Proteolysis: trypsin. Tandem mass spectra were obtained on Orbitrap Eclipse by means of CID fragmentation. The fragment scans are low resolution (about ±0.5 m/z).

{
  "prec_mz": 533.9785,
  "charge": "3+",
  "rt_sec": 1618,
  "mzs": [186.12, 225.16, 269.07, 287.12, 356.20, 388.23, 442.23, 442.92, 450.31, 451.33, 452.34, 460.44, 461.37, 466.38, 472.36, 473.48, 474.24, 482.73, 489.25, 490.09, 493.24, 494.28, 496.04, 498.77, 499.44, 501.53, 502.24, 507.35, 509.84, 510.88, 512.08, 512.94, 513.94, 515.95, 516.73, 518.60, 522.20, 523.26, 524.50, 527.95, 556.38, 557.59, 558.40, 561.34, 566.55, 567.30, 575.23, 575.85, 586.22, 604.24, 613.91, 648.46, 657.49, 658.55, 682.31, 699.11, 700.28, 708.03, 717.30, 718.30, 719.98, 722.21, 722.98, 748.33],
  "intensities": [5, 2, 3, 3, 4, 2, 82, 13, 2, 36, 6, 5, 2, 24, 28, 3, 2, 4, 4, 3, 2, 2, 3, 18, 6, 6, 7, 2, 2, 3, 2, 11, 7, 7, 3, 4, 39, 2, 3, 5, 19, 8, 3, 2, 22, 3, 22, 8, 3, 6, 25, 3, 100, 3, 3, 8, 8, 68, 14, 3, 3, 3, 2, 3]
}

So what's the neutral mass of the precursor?
Mass (neutral) 1598.914 Da, computed as (m/z − 1.00728) × 3.

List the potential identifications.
{"NATSDDIK(+304.21)K(+304.21)": "very high, 99%"}

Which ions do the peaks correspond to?
186.12 b2+; 287.12 b3+; 442.23 y2++; 451.33 y1+; 452.34 y1+ M+1; 472.36 y7+++; 489.25 b5+; 498.77 y3++; 556.38 y4++; 566.55 b8-H2O++; 575.23 b8++; 604.24 b6+; 613.91 y5++; 657.49 y6++; 708.03 y7++; 717.30 b7+; 718.30 b7+ M+1

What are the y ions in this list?
y1, y2, y3, y4, y5, y6 and y7.

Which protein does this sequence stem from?
DnaJ homolog subfamily C member 5 (DNAJC5, Q9H3Z4), residues 25 to 33.